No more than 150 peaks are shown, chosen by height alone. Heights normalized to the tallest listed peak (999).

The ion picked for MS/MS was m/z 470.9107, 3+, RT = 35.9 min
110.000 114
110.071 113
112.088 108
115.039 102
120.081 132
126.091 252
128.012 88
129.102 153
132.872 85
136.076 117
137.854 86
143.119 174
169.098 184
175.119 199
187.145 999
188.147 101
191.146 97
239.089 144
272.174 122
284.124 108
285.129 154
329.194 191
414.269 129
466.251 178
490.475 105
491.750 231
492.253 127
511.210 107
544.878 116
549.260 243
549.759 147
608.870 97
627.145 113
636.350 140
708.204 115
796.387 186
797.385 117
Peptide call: TLVDSVC(+57.02)K(+42.01)HGPR
ID confidence: 99%
Also possible: none close
Modified residues: carbamidomethylation on C7 and acetylation on K8 | Monoisotopic mass: 1409.7085 Da | Error: +1.2 ppm | Share of listed intensity explained: 61% | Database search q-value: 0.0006 | From protein: Transmembrane protein 135 (Tmem135, Q9CYV5) | Taxon: Mus musculus | Order not shown by the fragments: T1-V3, S5-V6
Peak annotations: 187.15 [a2]; 126.09 [imm(K(ac)-17)]; 549.26 [y9(2+)]; 491.75 [y8(2+)]; 175.12 [y1]; 329.19 [y3]; 796.39 [y6]; 466.25 [y4]; 143.12 [imm(K(ac))]; 549.76 [y9(2+) 13C]; 636.35 [y5]; 492.25 [y8(2+) 13C]; 272.17 [y2]; 797.39 [y6 13C]; 110.07 [imm(H)]; 112.09 [imm(R-17)]; 188.15 [a2 13C]

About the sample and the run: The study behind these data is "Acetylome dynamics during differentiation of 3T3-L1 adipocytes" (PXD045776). The specimen is from Mus musculus. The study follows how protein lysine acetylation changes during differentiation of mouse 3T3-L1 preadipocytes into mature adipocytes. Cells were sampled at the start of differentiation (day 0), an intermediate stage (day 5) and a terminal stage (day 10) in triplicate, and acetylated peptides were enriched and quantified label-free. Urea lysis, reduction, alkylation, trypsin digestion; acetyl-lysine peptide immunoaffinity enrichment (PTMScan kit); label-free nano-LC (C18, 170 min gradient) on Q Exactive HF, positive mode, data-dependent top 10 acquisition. The sample: strain: 3T3-L1; material: differentiating adipocyte cells; extract: acetyl-lysine peptide immunoaffinity enrichment. Proteolysis: trypsin. MS instrument: Q Exactive HF.